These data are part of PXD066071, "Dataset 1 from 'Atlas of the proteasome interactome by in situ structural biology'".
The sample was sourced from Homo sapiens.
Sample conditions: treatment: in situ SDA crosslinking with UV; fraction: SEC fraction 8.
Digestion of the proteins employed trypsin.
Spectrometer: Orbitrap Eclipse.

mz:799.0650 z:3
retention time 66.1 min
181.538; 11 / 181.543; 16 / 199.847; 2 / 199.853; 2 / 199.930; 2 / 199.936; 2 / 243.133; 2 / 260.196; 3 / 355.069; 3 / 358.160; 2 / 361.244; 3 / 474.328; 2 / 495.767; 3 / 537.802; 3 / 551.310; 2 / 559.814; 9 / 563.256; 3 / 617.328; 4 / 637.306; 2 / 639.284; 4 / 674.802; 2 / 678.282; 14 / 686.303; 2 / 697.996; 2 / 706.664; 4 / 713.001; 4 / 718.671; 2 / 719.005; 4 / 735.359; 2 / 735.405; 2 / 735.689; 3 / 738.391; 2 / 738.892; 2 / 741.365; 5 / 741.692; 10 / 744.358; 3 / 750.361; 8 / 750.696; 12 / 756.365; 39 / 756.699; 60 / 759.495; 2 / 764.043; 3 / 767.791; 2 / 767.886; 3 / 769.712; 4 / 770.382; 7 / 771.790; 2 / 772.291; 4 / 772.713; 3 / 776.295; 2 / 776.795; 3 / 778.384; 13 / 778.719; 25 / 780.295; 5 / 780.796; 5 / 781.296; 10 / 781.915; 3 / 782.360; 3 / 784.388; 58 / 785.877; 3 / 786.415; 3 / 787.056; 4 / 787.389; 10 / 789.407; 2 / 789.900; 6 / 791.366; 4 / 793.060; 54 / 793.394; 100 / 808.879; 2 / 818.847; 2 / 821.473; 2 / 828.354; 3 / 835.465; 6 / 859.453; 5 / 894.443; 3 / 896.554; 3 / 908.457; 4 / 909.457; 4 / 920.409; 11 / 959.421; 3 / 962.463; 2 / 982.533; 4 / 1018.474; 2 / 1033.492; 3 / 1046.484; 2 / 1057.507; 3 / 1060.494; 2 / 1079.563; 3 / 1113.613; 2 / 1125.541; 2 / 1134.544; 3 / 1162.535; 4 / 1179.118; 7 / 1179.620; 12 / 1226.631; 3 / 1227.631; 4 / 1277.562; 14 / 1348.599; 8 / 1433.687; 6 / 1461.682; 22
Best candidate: unassigned